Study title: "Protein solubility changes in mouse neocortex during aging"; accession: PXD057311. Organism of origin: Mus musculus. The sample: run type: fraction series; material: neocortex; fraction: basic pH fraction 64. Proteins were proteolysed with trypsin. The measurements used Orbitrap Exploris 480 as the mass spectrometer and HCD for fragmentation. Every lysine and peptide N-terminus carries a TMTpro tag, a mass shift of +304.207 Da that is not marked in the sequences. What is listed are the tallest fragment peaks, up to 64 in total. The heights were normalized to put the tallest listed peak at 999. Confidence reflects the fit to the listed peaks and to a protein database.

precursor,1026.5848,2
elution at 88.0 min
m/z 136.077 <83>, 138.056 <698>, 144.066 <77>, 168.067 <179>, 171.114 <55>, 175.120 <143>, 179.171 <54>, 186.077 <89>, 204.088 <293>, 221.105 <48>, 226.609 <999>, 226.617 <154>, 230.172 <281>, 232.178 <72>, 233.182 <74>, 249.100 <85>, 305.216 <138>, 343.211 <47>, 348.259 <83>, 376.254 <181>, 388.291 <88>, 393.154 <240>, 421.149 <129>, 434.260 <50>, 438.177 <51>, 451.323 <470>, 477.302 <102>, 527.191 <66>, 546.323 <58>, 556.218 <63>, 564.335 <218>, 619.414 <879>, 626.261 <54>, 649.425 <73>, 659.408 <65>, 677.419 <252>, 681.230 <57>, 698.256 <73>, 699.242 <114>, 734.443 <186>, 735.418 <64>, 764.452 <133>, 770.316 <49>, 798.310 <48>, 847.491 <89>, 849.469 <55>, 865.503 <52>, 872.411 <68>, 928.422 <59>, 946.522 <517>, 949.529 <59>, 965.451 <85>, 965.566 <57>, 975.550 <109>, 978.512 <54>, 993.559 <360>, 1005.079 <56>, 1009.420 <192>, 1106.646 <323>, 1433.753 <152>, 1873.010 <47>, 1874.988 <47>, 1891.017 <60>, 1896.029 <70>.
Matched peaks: y1 +K (451.323) | y3 +PA (619.414) | y4 +D (734.443) | y5 +D (849.469) | y6 +P (946.522) | b1 +A (376.254) | b2 +T (477.302) | b3 +S (564.335) | b4 +I (677.419) | b5 +S (764.452) | b6 +T (865.503) | b7 +Q (993.559) | b8 +L (1106.646) | b11 +PDD (1433.753) | b3-H2O (546.323) | b4-H2O (659.408) | b6-H2O (847.491) | b7-H2O (975.550) | a1 (348.259) | a4 (649.425) | a7 (965.566) | tag ion (305.216)
Hits:
1) ATSISTQLPDDPAK (confidence 99%)
Molecular formula: C77[13C]14H152N18[15N]4O30 | Explained intensity: 46% | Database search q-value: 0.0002 | Protein match: Dynactin subunit 4 (Dctn4, Q8CBY8) | Taxon: Mus musculus | Neutral mass: 2051.155 Da | Order taken from the database: P12-A13